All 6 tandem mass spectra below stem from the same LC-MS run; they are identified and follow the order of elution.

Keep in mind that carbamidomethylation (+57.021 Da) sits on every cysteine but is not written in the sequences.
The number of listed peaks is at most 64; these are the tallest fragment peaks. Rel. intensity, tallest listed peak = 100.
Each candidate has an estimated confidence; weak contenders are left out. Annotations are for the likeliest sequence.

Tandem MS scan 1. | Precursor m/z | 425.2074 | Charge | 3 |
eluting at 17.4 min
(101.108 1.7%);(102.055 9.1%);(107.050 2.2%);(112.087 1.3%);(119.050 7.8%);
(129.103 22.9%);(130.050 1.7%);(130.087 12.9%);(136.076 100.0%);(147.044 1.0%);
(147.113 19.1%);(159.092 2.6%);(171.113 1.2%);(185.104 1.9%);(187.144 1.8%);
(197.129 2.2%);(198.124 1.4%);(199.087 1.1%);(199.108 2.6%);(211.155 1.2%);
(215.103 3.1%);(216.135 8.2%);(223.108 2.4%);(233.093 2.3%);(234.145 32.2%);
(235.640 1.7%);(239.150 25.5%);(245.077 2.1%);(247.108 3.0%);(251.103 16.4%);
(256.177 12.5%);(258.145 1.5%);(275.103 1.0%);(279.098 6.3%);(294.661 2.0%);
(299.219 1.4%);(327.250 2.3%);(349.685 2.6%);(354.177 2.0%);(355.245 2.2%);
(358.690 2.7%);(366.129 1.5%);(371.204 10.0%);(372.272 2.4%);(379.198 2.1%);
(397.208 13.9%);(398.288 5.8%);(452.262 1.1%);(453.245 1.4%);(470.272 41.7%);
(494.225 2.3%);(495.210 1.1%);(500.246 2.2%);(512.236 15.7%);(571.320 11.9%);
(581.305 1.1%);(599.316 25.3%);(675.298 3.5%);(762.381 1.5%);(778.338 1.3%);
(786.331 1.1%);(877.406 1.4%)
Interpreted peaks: 136.076 imm Y, 470.272 b4, 234.145 y2, 239.150 b2-NH3, 599.316 b5, 129.103 y1-H2O, 147.113 y1, 251.103 int YS, 512.236 y4, 397.208 y3, 130.087 y1-NH3, 256.177 b2, 571.320 a5, 371.204 int RVD, 102.055 imm E, 216.135 y2-H2O, 279.098 int YD, 675.298 y5, 215.103 int VD, 199.108 y3++, 223.108 int YS-CO, 327.250 a3, 494.225 y4-H2O, 233.093 int YS-H2O, 355.245 b3, 500.246 int RVDE, 245.077 int DE, 379.198 y3-H2O, 101.108 imm K, 235.640 b4++, 762.381 b6, 366.129 int DYS, 453.245 b4-NH3, 877.406 b7, 112.087 imm R-NH3, 581.305 b5-H2O, 495.210 y4-NH3, 786.331 y6-H2O, 452.262 b4-H2O
Hits:
#1 VRVDEYDYSK | high
Calculated monoisotopic mass: 1272.5986 Da
Precursor error: +1.4 ppm
Matched intensity: 89%
Source protein: Succinate dehydrogenase [ubiquinone] flavoprotein subunit, mitochondrial (Sdha, Q8K2B3)
Residues: 599-608
Organism: Mus musculus

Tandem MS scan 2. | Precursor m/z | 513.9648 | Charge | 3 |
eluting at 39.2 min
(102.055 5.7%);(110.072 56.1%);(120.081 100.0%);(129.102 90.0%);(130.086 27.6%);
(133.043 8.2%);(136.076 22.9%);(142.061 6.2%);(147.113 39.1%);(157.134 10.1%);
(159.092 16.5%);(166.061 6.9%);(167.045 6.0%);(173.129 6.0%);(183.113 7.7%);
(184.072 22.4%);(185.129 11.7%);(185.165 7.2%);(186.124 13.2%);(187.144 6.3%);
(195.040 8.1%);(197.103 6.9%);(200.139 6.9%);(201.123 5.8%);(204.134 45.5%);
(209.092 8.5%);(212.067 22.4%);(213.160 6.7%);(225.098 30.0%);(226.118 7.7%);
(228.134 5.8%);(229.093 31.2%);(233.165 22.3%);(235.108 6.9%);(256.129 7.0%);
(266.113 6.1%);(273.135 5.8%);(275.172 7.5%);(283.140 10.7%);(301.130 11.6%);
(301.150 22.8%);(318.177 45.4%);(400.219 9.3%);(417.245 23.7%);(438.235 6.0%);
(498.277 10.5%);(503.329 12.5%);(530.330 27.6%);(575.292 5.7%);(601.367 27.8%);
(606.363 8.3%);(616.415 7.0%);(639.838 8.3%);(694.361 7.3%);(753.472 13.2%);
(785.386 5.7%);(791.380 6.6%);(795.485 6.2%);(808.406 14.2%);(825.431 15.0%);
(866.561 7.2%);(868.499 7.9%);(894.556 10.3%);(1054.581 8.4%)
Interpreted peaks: 129.102 y1-H2O, 204.134 y2, 318.177 y3, 147.113 y1, 229.093 b2, 601.367 y6, 130.086 y1-NH3, 530.330 y5, 417.245 y4, 301.150 y3-NH3, 212.067 b2-NH3, 825.431 b8, 808.406 b8-NH3, 186.124 y2-H2O, 400.219 y4-NH3, 606.363 y12++, 694.361 b7-NH3
Hits:
#1 NNVGRGINIALVNGK as its M+1 isotope | high
Calculated monoisotopic mass: 1537.8689 Da
Matched intensity: 45%
Source protein: Protein FAM3C (Fam3c, Q91VU0)
Residues: 98-112
Organism: Mus musculus

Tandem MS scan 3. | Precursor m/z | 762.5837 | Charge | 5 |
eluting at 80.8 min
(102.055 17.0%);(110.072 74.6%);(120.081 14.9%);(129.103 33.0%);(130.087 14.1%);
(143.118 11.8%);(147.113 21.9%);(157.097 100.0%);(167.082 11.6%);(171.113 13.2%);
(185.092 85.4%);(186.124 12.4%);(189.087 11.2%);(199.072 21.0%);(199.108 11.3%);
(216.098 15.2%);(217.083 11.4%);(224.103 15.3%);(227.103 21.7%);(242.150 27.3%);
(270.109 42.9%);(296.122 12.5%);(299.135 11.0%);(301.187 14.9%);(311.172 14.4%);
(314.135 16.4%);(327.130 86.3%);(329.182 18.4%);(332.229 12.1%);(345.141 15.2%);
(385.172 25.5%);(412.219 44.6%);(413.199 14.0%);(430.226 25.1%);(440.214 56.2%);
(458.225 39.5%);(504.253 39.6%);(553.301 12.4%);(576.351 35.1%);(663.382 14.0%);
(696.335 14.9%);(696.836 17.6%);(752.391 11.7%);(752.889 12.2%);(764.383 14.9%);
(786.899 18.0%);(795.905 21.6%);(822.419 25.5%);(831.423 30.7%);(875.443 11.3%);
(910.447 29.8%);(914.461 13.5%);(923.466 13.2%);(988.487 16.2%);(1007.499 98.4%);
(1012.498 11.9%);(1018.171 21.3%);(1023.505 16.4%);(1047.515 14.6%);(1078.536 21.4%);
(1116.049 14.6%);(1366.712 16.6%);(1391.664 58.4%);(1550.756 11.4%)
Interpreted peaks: 157.097 int PS-CO, 1007.499 y9, 327.130 b4-H2O, 185.092 int PS, 110.072 imm H, 1391.664 y13, 440.214 b5-H2O, 270.109 b3-H2O, 504.253 y9++, 458.225 b5, 576.351 y5, 129.103 y1-H2O, 910.447 y8, 242.150 int LQ, 385.172 int APSE, 147.113 y1, 227.103 int PE, 1078.536 y10, 1018.171 y28+++, 199.072 b2-H2O, 329.182 int SAGL, 696.836 y13++ 13C, 102.055 a1, 314.135 int SPE, 216.098 int SAG, 345.141 b4, 120.081 imm F, 696.335 y13++, 130.087 y1-NH3, 663.382 y6, 171.113 int GL, 296.122 int SPE-H2O, 553.301 b6-H2O, 186.124 int GK, 332.229 y3, 143.118 int GL-CO, 167.082 int PS-H2O, 217.083 b2, 199.108 int PE-CO, 189.087 a2
Hits:
#1 ESAGLIPSPELQEWRVASVAHSAPSEAPSCSPFGKK as its M+2 isotope | fairly high
Calculated monoisotopic mass: 3805.8734 Da
Matched intensity: 75%
Source protein: 55 kDa erythrocyte membrane protein (Mpp1, P70290)
Residues: 213-248
Organism: Mus musculus

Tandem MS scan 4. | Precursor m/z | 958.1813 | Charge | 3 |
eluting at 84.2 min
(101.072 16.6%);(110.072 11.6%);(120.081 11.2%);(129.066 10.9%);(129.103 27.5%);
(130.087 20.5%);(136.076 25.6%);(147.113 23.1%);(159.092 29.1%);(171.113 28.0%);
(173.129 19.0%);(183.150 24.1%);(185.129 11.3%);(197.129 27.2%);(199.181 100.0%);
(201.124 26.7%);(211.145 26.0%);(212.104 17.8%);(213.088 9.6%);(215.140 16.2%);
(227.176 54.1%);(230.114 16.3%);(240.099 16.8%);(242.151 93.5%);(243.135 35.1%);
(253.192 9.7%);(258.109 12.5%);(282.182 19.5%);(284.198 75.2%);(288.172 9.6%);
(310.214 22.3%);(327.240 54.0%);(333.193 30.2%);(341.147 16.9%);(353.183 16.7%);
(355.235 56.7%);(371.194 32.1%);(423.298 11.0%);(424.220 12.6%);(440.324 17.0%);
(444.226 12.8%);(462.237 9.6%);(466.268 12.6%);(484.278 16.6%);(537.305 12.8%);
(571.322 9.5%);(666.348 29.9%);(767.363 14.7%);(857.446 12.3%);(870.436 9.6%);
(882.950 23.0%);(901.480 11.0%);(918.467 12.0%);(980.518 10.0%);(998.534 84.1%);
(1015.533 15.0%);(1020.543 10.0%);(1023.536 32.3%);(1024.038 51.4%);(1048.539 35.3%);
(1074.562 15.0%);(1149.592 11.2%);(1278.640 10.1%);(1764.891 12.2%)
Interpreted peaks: 199.181 a2, 242.151 int LGA, 998.534 y8, 284.198 b3, 355.235 b4, 227.176 b2, 327.240 a4, 1024.038 y18++ 13C, 1023.536 y18++, 371.194 int LEQ, 333.193 y2, 666.348 int PPTQLE, 159.092 imm W, 129.103 y1-H2O, 147.113 y1, 882.950 y15++, 130.087 y1-NH3, 282.182 int PLA, 353.183 int LEQ-H2O, 101.072 imm Q, 444.226 y3-H2O, 537.305 int PPTQL, 424.220 int PPTQ, 1764.891 y15, 918.467 y16++, 110.072 imm H, 901.480 y7, 980.518 y8-H2O, 462.237 y3
Hits:
#1 LLGALEQTPLAPMASRSHPPTQLEWK as its M+1 isotope | fairly high
Calculated monoisotopic mass: 2870.5113 Da
Matched intensity: 62%
Source protein: Myosin XVB (Myo15b, I7HPW8)
Residues: 1615-1640
Organism: Mus musculus

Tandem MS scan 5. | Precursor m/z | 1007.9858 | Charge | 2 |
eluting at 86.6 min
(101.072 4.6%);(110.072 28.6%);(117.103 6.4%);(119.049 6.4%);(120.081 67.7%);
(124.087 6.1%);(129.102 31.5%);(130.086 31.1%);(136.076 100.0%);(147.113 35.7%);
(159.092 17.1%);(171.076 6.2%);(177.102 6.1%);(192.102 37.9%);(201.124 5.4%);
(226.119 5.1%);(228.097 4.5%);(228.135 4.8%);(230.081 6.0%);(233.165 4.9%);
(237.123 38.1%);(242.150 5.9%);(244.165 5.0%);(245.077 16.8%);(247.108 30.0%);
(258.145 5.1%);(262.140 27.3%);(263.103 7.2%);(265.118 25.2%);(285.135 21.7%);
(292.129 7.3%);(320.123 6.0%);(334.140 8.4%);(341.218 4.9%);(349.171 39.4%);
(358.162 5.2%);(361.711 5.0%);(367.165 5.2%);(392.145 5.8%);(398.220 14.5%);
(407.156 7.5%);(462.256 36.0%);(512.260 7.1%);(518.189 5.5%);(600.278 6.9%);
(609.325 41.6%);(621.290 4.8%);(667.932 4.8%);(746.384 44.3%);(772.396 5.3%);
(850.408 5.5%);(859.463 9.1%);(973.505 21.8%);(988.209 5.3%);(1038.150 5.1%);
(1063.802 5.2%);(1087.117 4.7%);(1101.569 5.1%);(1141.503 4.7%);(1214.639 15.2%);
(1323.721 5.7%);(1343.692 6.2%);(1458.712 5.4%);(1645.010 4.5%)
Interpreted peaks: 136.076 imm Y, 120.081 imm F, 746.384 y6, 609.325 y5, 349.171 y3, 237.123 a2, 462.256 y4, 147.113 y1, 129.102 y1-H2O, 130.086 y1-NH3, 247.108 b2-H2O, 110.072 imm H, 262.140 y2, 265.118 b2, 973.505 y8, 285.135 int HF, 245.077 int DE, 398.220 int IHF, 859.463 y7, 334.140 b3-H2O, 407.156 int SGFD, 292.129 int SGF, 263.103 int FD, 512.260 int NIHF, 1343.692 y11, 320.123 int GFD, 242.150 int LQ, 392.145 int FDE, 1458.712 y12, 201.124 int LS, 358.162 int DEL, 1101.569 y9, 228.135 int NI, 101.072 imm Q
Hits:
#1 YTSGFDELQNIHFLSDK as its M+1 isotope | high
Calculated monoisotopic mass: 2012.9480 Da
Matched intensity: 78%
Source protein: Kunitz-type protease inhibitor 1 (Spint1, Q9R097)
Residues: 350-366
Organism: Mus musculus

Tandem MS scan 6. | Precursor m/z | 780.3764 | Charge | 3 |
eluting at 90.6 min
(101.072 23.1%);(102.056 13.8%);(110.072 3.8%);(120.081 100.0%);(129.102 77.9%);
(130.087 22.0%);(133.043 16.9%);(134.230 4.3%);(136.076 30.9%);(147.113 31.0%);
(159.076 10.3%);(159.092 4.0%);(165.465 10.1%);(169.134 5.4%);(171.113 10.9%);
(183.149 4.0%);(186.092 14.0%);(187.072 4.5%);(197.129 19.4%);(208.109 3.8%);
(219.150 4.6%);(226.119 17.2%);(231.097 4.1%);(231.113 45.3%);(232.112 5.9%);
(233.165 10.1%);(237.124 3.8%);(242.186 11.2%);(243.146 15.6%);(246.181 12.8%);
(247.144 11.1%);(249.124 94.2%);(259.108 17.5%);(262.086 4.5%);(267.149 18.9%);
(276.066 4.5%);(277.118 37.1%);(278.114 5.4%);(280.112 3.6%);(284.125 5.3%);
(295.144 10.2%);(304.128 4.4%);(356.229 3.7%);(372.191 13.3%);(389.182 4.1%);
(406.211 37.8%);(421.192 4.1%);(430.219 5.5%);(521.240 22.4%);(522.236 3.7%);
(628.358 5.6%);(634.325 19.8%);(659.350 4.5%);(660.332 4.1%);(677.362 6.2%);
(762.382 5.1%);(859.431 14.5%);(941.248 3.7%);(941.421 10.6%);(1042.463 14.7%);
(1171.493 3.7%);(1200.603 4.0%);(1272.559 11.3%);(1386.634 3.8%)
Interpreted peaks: 120.081 imm F, 249.124 a2, 129.102 y1-H2O, 406.211 y3, 277.118 b2, 147.113 y1, 136.076 imm Y, 521.240 y4, 130.087 y1-NH3, 634.325 y5, 259.108 b2-H2O, 133.043 imm C(cam), 243.146 int NK, 1042.463 y8, 102.056 a1, 372.191 b3-H2O, 246.181 y2, 1272.559 y10, 242.186 int KL, 171.113 int LG, 941.421 y7, 159.076 int GT, 278.114 int YN, 262.086 int TC, 276.066 int DC, 231.097 int TE, 389.182 y3-NH3, 421.192 int CFL, 356.229 int NKL, 522.236 int TCFL
Hits:
#1 EFLGTYNKLTETCFLDCVK as its M+1 isotope | high
Calculated monoisotopic mass: 2337.1021 Da
Matched intensity: 69%
Source protein: Mitochondrial import inner membrane translocase subunit Tim9 (Timm9, Q9WV98)
Residues: 16-34
Organism: Mus musculus

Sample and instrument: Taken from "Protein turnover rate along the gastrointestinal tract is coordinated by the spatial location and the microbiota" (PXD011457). Species of origin: Mus musculus. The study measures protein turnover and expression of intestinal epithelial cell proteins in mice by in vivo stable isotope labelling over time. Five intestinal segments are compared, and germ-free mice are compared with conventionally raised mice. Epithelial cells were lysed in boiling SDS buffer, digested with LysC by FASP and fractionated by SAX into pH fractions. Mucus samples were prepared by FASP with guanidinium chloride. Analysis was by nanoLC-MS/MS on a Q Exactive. Sample details: fraction: SAX fraction pH 3. Fragmentation = HCD.